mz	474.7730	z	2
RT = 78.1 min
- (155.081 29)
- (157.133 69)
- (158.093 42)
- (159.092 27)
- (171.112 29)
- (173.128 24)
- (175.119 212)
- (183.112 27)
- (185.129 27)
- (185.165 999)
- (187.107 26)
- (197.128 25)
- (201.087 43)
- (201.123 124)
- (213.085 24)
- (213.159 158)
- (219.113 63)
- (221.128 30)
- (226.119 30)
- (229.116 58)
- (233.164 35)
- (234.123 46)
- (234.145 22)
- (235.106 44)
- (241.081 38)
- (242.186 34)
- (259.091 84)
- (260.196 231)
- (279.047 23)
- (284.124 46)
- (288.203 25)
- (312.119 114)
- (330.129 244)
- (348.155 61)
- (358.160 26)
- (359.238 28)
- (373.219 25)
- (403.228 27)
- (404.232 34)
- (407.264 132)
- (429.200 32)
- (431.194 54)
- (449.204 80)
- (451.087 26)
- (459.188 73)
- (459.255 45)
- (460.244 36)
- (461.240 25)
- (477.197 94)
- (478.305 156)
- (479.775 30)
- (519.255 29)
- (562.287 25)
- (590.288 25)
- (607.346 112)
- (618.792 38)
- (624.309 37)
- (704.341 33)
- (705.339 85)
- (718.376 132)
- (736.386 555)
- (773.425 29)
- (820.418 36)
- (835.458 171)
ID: LVEEAFLK
Estimated probability: 99%
Also possible: none
Protein: Ribonuclease T2 family protein (SPO3567, Q5LMJ6)
Taxon: Ruegeria pomeroyi
Observed mass: 947.531 Da
Stretches of unproven order: L7-K8
Fragment annotation:
- (155.081 29) <none>
- (157.133 69) <none>
- (158.093 42) <none>
- (159.092 27) <none>
- (171.112 29) <none>
- (173.128 24) <none>
- (175.119 212) <none>
- (183.112 27) <none>
- (185.129 27) <none>
- (185.165 999) <a2>
- (187.107 26) <none>
- (197.128 25) <none>
- (201.087 43) <internal EA>
- (201.123 124) <internal VE-CO>
- (213.085 24) <none>
- (213.159 158) <b2>
- (219.113 63) <internal AF>
- (221.128 30) <none>
- (226.119 30) <none>
- (229.116 58) <internal VE>
- (233.164 35) <none>
- (234.123 46) <none>
- (234.145 22) <none>
- (235.106 44) <none>
- (241.081 38) <internal EE-H2O>
- (242.186 34) <y2-H2O>
- (259.091 84) <internal EE>
- (260.196 231) <y2>
- (279.047 23) <none>
- (284.124 46) <none>
- (288.203 25) <none>
- (312.119 114) <internal EEA-H2O>
- (330.129 244) <internal EEA>
- (348.155 61) <internal EAF>
- (358.160 26) <internal VEE>
- (359.238 28) <none>
- (373.219 25) <none>
- (403.228 27) <none>
- (404.232 34) <none>
- (407.264 132) <y3>
- (429.200 32) <internal VEEA>
- (431.194 54) <none>
- (449.204 80) <none>
- (451.087 26) <none>
- (459.188 73) <none>
- (459.255 45) <none>
- (460.244 36) <none>
- (461.240 25) <internal EAFL>
- (477.197 94) <internal EEAF>
- (478.305 156) <y4>
- (479.775 30) <none>
- (519.255 29) <none>
- (562.287 25) <none>
- (590.288 25) <none>
- (607.346 112) <y5>
- (618.792 38) <none>
- (624.309 37) <none>
- (704.341 33) <none>
- (705.339 85) <none>
- (718.376 132) <y6-H2O>
- (736.386 555) <y6>
- (773.425 29) <none>
- (820.418 36) <none>
- (835.458 171) <y7>

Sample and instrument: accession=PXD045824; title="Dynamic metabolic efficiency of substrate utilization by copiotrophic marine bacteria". Organisms in this study: Alteromonas macleodii and Ruegeria pomeroyi DSS-3. Sample details: strain: DSS-3; material: cells; medium: acetate. enzyme=trypsin. The instrument in this experiment was Orbitrap Fusion.